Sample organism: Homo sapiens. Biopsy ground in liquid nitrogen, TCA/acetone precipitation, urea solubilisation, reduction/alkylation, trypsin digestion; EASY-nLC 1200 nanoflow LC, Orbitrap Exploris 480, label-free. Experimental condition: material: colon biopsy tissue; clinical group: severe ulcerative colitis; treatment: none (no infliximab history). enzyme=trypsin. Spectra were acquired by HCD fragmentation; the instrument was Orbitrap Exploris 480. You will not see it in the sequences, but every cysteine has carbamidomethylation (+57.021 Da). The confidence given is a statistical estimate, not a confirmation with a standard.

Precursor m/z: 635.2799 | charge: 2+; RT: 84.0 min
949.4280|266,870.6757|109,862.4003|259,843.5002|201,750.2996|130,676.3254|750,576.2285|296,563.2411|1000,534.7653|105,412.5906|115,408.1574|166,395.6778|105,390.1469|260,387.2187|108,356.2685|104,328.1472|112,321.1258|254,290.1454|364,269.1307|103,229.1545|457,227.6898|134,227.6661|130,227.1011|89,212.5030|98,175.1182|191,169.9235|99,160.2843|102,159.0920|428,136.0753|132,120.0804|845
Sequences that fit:
- [Acetyl]-MFSWLGTDDR: 99%
Mods: acetylation on the N-terminus
Molecular formula: C56H80N14O18S
Monoisotopic mass: 1268.5496 Da
Error: -3.4 ppm
Matched intensity: 68%
Backbone bonds with an ion: 6 of 9
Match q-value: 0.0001
Species: Homo sapiens
Neutral mass: 1268.545 Da
Order not shown by the fragments: M1-F2, G6-D8
Labelled peaks: y5 = 563.24 | imm. F = 120.08 | y6 = 676.33 | imm. W = 159.09 | y2 = 290.15 | b4-H2O = 576.23 | y8 = 949.43 | b3-H2O = 390.15 | y7 = 862.40 | b2 = 321.13 | y1 = 175.12 | b3 = 408.16